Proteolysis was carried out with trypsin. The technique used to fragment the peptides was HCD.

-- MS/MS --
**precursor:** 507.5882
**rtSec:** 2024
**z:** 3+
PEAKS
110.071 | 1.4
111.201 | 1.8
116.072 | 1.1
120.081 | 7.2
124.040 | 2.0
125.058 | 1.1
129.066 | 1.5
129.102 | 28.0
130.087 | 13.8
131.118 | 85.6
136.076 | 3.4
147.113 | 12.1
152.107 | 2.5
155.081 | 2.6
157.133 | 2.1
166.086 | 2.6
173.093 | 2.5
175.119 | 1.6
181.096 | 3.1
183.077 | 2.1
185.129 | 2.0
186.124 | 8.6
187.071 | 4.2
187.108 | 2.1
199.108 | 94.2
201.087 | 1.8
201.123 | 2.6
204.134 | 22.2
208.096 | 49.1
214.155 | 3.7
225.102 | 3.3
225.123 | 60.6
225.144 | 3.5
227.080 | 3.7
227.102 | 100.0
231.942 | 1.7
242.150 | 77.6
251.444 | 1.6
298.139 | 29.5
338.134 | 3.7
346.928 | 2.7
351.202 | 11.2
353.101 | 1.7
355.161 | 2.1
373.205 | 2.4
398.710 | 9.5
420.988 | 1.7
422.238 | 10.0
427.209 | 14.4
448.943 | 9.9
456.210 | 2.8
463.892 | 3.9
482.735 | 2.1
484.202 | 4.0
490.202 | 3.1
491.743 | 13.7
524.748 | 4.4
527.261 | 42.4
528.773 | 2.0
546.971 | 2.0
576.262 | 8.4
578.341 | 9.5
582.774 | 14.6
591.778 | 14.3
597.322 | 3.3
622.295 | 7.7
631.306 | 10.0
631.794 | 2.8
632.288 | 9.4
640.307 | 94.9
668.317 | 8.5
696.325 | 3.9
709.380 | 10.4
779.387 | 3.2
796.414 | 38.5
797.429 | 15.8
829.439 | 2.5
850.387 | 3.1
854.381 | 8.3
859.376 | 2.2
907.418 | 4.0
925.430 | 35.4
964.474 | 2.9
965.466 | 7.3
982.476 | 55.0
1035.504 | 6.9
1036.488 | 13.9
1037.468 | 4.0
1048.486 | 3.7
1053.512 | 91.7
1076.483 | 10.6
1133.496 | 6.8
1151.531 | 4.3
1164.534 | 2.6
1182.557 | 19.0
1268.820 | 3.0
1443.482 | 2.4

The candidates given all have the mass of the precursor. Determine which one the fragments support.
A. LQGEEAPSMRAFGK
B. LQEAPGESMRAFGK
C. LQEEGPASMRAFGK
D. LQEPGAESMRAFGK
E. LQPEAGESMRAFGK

E
Counting the matched b and y ions gives 10 for A, 12 for B, 10 for C, 12 for D and 16 for E.

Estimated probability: 99%
Fragment annotation: 120.081: immonium F, 129.066: internal AG, 129.102: y1-H2O, 130.087: y1-NH3, 147.113: y1, 173.093: internal EA-CO, 183.077: internal EA-H2O, 186.124: y2-H2O, 187.071: internal GE, 187.108: y2-NH3, 199.108: internal PE-CO, 201.087: internal EA, 204.134: y2, 214.155: a2, 225.123: b2-NH3, 227.102: internal PE, 242.150: b2, 298.139: internal PEA, 351.202: y3, 355.161: internal QPE, 398.710: y7++, 422.238: y4, 427.209: y12+++, 482.735: y9-H2O++, 484.202: internal PEAGE, 491.743: y9++, 527.261: y10++, 578.341: y5, 582.774: y11-H2O++, 591.778: y11++, 631.306: y12-H2O++, 631.794: y12-NH3++, 640.307: y12++, 709.380: y6, 779.387: y7-NH3, 796.414: y7, 964.474: y9-H2O, 982.476: y9, 1035.504: y10-H2O, 1036.488: y10-NH3, 1053.512: y10, 1164.534: y11-H2O, 1182.557: y11